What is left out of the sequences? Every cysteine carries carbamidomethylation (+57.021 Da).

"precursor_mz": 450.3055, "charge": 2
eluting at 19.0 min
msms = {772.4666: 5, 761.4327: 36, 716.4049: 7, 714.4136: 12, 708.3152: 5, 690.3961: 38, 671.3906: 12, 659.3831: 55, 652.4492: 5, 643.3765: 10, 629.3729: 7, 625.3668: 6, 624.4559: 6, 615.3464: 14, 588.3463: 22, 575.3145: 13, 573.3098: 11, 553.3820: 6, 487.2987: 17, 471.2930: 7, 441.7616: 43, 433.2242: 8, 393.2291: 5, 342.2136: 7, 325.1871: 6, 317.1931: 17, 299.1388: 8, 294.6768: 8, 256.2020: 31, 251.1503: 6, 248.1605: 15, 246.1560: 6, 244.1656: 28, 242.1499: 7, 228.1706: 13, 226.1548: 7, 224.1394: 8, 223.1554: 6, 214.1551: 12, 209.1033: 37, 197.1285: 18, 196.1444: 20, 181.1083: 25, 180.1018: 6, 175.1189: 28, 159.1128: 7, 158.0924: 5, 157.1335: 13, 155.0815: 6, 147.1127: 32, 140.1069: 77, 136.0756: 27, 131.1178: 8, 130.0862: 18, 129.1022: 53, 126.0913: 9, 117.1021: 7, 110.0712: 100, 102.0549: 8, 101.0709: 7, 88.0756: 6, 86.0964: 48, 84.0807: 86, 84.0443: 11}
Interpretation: RLVK(prop)VTK
Confidence: 35%
Observed mass: 898.596 Da
Assignments: 147.11 [y1], 248.16 [y2], 553.38 [b4], 652.45 [b5], 129.10 [y1-18], 130.09 [y1-17], 624.46 [a5], 84.08 [immonium K-17], 86.10 [immonium L/I]

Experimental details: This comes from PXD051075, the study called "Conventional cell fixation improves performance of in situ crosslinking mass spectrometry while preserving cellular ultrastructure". Species listed for the study: Escherichia coli and Homo sapiens. Live, formaldehyde-fixed or fixed+permeabilized A549 cells labeled with 1 mM NHS ester for 30 min, Tris-quenched, formaldehyde reversed by boiling, SP3 cleanup, trypsin digest, C18 ZipTip; nanoLC C18 50 cm, Orbitrap Eclipse DDA stepped HCD. Enzyme used for proteolysis: trypsin. Instrument: Orbitrap Eclipse, HCD.